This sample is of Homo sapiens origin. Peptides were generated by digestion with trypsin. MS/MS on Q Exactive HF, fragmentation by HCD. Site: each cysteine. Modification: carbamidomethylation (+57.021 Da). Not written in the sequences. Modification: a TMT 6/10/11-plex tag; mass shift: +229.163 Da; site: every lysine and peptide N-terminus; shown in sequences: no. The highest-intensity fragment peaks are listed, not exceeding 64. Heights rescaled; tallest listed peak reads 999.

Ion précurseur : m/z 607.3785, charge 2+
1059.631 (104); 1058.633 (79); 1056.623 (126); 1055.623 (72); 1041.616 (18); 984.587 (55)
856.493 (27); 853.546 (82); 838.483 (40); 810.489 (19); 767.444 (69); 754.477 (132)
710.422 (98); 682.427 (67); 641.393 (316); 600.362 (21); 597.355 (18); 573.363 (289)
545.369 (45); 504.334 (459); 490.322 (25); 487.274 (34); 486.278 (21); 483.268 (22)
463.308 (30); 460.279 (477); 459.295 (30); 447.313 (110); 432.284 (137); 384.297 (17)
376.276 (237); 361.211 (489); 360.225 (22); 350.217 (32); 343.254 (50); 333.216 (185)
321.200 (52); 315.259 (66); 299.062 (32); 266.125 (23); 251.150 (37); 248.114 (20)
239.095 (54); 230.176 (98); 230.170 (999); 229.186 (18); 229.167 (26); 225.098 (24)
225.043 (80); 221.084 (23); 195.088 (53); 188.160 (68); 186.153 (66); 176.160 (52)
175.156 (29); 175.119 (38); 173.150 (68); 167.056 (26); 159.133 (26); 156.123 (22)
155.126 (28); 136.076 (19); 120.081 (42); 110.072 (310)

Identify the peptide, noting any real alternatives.
#1 MVLHGAK 99%

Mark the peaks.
{"imm(H)": 110.07, "HG internal": 195.09, "tag ion": 230.17, "LH internal": 251.15, "HGA internal": 266.13, "y4++": 321.20, "a1": 333.22, "VLH internal": 350.22, "b1": 361.21, "y1": 376.28, "a2": 432.28, "y2": 447.31, "b2": 460.28, "y3": 504.33, "a3": 545.37, "b3": 573.36, "y4": 641.39, "a4": 682.43, "b4": 710.42, "y5": 754.48, "b5": 767.44, "a6": 810.49, "b6": 838.48, "y6": 853.55}

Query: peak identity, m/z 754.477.
The identity of the m/z 754.477 peak is y5: the last 5 residues (LHGAK), charge 1+.

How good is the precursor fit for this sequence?
The error is +0.5 ppm relative to the theoretical m/z of 607.3782.